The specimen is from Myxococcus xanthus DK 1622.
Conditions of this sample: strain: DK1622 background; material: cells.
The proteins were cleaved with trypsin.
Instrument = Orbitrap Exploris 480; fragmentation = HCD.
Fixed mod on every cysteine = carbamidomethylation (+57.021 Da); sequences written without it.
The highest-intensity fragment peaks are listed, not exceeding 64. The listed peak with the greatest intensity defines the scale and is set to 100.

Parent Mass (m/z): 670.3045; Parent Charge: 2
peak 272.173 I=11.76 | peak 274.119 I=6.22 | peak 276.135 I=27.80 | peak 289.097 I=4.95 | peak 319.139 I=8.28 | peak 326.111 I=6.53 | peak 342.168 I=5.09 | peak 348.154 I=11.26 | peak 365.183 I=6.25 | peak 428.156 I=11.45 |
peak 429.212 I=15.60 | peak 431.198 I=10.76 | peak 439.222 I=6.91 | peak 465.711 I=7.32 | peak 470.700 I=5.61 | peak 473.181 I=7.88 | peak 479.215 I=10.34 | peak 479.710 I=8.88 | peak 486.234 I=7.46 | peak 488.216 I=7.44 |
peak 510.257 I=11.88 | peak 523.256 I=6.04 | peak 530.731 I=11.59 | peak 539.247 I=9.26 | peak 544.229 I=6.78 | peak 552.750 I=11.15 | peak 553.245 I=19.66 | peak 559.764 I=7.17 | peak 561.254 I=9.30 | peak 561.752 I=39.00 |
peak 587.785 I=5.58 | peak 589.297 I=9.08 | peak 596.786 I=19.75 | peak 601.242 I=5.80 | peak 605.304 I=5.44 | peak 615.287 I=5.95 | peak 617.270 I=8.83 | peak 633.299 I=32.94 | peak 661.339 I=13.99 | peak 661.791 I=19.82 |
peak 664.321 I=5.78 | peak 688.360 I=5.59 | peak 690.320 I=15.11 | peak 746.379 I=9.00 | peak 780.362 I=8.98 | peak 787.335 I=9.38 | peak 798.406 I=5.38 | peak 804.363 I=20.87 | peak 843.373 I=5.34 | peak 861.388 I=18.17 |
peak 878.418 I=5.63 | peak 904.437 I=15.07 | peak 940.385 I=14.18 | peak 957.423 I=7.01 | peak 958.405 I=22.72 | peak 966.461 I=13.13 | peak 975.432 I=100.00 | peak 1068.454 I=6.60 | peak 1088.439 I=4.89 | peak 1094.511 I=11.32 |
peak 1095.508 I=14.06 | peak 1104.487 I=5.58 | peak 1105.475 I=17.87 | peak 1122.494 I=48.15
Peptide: KGNEGFGNGNFQA (confidence 99%)
Formula: C57H82N18O20 | Precursor mass error: -0.6 ppm | Explained intensity: 64% | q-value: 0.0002 | Species: Myxococcus xanthus | Specificity: one end was not made by the enzyme
Assigned peaks:
272.173 → a3+
276.135 → int(FQ)
319.139 → int(FGN)
348.154 → y3-NH3+
365.183 → y3+
429.212 → b4+
431.198 → b9++
479.215 → b10-H2O++
479.710 → b10-NH3++
486.234 → b5+
488.216 → b10++
552.750 → b11-H2O++
553.245 → b11-NH3++
561.752 → b11++
605.304 → a6+
615.287 → b6-H2O+
617.270 → b12-NH3++
633.299 → b6+
661.791 → p-NH3++
690.320 → b7+
787.335 → b8-NH3+
804.363 → b8+
843.373 → b9-H2O+
861.388 → b9+
957.423 → b10-H2O+
958.405 → b10-NH3+
975.432 → b10+
1104.487 → b11-H2O+
1105.475 → b11-NH3+
1122.494 → b11+